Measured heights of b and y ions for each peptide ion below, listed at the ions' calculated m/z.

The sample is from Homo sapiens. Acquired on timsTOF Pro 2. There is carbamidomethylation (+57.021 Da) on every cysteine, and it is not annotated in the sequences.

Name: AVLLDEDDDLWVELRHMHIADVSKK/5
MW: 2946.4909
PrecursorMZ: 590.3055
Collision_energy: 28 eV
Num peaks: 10
641.3505 73 b6
647.3723 41 y6
661.3615 100 y11++
717.9036 83 y12++
782.4249 73 y13++
831.9590 72 y14++
871.4044 59 b8
897.5153 34 y8
924.9987 75 y15++
986.4313 68 b9

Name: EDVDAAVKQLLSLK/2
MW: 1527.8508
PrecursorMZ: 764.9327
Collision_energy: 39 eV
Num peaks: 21
245.0768 60 b2
344.1452 36 b3
347.2289 57 y3
459.1722 60 b4
460.3130 60 y4
530.2093 65 b5
573.3970 43 y5
601.2464 51 b6
700.3148 100 b7
701.4556 62 y6
828.4098 32 b8
829.5505 60 y7
928.6190 62 y8
956.4683 31 b9
999.6561 43 y9
1069.5524 85 b10
1070.6932 31 y10
1182.6365 28 b11
1185.7201 53 y11
1269.6685 75 b12
1284.7886 78 y12

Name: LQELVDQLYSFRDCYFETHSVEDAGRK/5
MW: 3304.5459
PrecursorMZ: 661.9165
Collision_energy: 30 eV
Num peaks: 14
242.1499 84 b2
431.2725 64 y4
484.2766 61 b4
583.3450 53 b5
614.7994 100 y11++
675.3420 65 y6
688.3337 98 y12++
698.3719 74 b6
826.4305 76 b7
849.8807 95 y14++
907.3941 48 y15++
939.5146 33 b8
1102.5779 56 b9
1154.5332 38 b18++

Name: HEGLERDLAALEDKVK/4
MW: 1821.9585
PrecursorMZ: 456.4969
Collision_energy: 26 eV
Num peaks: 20
246.1812 78 y2
267.1088 65 b2
374.2762 56 y3
419.1961 74 b7++
475.7382 65 b8++
489.3031 82 y4
511.2567 77 b9++
546.7753 100 b10++
566.2569 55 b5
603.3173 70 b11++
618.3457 60 y5
667.8386 77 b12++
693.8830 75 y12++
731.4298 74 y6
750.4250 72 y13++
778.9358 45 y14++
802.4669 55 y7
843.4570 79 y15++
950.4690 50 b8
1092.5432 33 b10

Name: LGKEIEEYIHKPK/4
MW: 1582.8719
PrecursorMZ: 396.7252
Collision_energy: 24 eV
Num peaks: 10
244.1656 67 y2
255.1634 71 y4++
372.2605 71 y3
509.3195 48 y4
522.2797 55 y8++
541.3344 55 b5
622.4035 29 y5
643.3430 100 y10++
785.4669 65 y6
914.5094 32 y7

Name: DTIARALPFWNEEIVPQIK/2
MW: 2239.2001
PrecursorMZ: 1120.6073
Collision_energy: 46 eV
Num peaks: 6
485.3082 100 y4
584.3766 98 y5
628.3413 93 b6
741.4254 10 b7
838.4781 95 b8
1656.8380 52 b14

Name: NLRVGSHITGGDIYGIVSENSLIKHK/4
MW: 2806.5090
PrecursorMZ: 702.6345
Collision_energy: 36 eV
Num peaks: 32
382.7117 65 b7++
412.2667 29 y3
420.2585 52 y7++
439.2538 77 b8++
483.3038 54 b4
484.7798 31 y8++
489.7776 73 b9++
525.3508 48 y4
528.2958 46 y9++
546.7991 61 b11++
604.3126 83 b12++
627.3573 57 b6
634.3721 53 y11++
638.4348 33 y5
660.8546 56 b13++
725.4669 40 y6
744.4145 100 y13++
764.4162 59 b7
770.8970 75 b15++
800.9565 59 y14++
827.4390 34 b16++
839.5098 24 y7
915.4915 30 y17++
920.4892 53 b18++
966.0153 58 y18++
968.5524 39 y8
978.5479 12 b9
985.0105 40 b19++
1055.5844 42 y9
1154.6528 44 y10
1267.7368 37 y11
1324.7583 28 y12

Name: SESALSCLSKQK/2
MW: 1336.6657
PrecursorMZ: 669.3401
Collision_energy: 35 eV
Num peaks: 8
304.1139 63 b3
375.1510 68 b4
490.2984 64 y4
850.4451 100 y7
963.5292 81 y8
1034.5663 46 y9
1121.5983 89 y10
1191.5674 22 b11

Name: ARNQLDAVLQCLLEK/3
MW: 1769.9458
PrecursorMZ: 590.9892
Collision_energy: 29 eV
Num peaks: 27
292.1692 56 b5++
342.1884 86 b3
349.6826 62 b6++
385.2012 40 b7++
389.2395 27 y3
395.7100 72 y6++
452.2520 52 y7++
470.2470 30 b4
491.2774 61 b9++
502.3235 27 y4
583.3311 25 b5
635.3221 39 b11++
662.3542 64 y5
691.8641 30 b12++
698.3580 33 b6
748.4061 26 b13++
769.3951 17 b7
772.4111 49 y13++
790.4128 100 y6
850.4616 22 y14++
868.4636 86 b8
903.4968 57 y7
981.5476 15 b9
1002.5652 24 y8
1073.6023 66 y9
1188.6293 29 y10
1301.7134 16 y11

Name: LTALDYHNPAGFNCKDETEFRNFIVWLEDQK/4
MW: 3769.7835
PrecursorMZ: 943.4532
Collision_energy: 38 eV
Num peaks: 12
275.1714 52 y2
390.1983 45 y3
632.3250 50 y5
814.4094 31 b7
912.9676 43 y14++
917.4727 100 y7
977.4889 50 y15++
1030.5568 16 y8
1035.0023 57 y16++
1088.9839 60 b19++
1177.6252 56 y9
1338.1316 91 y21++

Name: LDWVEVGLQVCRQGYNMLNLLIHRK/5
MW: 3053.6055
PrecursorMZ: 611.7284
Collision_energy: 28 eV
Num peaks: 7
553.3569 89 y4
626.3713 100 y10++
643.3086 59 b5
742.3770 60 b6
799.3985 68 b7
893.5679 31 y7
912.4825 84 b8

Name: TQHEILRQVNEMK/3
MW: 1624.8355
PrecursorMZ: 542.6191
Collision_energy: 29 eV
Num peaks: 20
278.1533 35 y2
367.1725 19 b3
496.2150 15 b4
503.7751 27 b8++
509.2791 19 y8++
521.2388 16 y4
553.3093 26 b9++
565.8212 25 y9++
609.2991 15 b5
610.3307 25 b10++
630.3425 23 y10++
674.8521 31 b11++
698.8719 100 y11++
740.3723 16 b12++
748.3658 15 y6
762.9012 17 y12++
904.4669 9 y7
1006.5428 6 b8
1130.6350 19 y9
1259.6776 15 y10

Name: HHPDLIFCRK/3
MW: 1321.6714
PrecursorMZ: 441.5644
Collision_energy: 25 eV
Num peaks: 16
244.1060 41 b4++
275.1251 49 b2
305.6601 31 y4++
362.2021 34 y5++
430.7243 7 b7++
463.2446 60 y3
487.2048 77 b4
524.7841 22 y8++
593.3135 43 y9++
600.2889 50 b5
610.3130 100 y4
713.3729 15 b6
723.3970 17 y5
836.4811 7 y6
951.5081 22 y7
1048.5608 13 y8